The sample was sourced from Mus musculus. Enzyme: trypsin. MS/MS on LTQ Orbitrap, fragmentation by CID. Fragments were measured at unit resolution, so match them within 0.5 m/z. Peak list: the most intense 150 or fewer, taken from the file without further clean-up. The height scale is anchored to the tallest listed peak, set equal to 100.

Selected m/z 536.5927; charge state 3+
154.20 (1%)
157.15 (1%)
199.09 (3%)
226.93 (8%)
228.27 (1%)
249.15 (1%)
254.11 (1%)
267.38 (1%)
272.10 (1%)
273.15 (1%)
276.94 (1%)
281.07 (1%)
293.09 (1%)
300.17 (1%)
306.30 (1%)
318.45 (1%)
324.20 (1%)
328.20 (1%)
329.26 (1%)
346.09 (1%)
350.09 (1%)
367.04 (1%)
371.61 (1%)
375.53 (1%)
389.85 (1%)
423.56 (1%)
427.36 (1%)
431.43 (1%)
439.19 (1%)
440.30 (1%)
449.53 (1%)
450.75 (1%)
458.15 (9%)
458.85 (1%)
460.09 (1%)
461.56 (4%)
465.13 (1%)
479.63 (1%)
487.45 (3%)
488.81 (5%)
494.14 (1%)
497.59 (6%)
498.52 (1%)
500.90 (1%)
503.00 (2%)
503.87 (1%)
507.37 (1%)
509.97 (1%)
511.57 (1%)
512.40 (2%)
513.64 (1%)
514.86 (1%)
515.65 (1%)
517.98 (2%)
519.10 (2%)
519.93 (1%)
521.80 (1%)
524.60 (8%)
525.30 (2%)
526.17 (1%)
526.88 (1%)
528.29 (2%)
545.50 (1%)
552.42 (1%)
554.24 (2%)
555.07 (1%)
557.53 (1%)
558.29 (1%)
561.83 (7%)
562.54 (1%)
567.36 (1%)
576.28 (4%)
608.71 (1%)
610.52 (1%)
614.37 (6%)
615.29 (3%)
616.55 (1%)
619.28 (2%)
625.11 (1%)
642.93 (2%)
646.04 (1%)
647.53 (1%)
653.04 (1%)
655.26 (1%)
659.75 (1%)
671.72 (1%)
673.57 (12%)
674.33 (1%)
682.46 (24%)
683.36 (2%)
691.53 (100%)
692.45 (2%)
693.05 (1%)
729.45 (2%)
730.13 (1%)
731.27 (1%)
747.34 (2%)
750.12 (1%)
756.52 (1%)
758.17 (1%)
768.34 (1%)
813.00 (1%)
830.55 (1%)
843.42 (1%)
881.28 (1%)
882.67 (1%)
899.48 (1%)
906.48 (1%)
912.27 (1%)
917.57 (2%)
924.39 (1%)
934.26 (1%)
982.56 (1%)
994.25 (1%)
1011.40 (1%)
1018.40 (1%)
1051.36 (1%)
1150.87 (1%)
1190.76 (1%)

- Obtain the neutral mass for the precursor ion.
  1606.756 Da, which is the difference m/z − 1.00728 multiplied by 3.

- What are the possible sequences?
  PEPTEHSTDGVSVPR - confident, 99%

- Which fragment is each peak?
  [(199.09, "a2"), (226.93, "b2"), (458.15, "y4"), (461.56, "y13+++"), (488.81, "b9-H2O++"), (497.59, "b9++"), (614.37, "y6"), (615.29, "y6 M+1"), (619.28, "b12++"), (642.93, "y12++"), (682.46, "y13-H2O++"), (691.53, "y13++"), (729.45, "y7")]